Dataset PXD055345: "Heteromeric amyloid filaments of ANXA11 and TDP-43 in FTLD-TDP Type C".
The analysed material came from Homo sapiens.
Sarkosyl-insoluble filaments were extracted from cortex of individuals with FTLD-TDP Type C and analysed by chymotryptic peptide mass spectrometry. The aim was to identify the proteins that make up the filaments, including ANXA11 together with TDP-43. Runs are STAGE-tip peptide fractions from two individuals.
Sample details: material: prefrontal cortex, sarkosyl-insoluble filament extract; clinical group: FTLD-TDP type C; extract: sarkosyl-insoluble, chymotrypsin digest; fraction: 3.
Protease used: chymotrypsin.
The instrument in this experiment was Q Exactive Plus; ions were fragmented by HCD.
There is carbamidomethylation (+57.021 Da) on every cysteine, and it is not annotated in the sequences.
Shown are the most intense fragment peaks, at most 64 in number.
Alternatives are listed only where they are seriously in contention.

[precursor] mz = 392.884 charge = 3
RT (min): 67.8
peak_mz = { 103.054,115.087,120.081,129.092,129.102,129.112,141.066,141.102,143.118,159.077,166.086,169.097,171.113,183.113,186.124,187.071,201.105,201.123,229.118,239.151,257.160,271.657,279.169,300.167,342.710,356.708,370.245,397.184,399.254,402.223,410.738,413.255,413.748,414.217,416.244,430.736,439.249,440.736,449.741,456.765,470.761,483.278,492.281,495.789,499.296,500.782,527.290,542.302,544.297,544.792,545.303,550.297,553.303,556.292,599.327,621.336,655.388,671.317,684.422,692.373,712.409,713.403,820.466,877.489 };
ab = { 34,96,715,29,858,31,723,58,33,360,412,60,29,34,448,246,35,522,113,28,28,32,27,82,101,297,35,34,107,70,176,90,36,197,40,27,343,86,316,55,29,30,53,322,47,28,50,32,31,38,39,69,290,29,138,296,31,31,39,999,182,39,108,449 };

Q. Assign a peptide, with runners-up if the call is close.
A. ADLGKAARDIF [99%]

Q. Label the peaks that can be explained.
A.
  166.086 y1 +F
  279.169 y2 +I
  550.297 y4 +RD
  621.336 y5 +A
  692.373 y6 +A
  820.466 y7 +K
  410.738 y7++
  877.489 y8 +G
  439.249 y8++
  495.789 y9++ +L
  553.303 y10++ +D
  187.071 b2 +AD
  449.741 b9++
  402.223 y7-NH3++
  430.736 y8-NH3++
  544.297 y10-H2O++
  544.792 y10-NH3++
  440.736 b9-H2O++
  159.077 a2
  143.118 LG-CO internal
  171.113 LG internal
  186.124 GK internal
  201.123 DL-CO internal
  229.118 DL internal
  257.160 GKA internal
  370.245 LGKA internal
  120.081 imm. F
  129.112 imm. R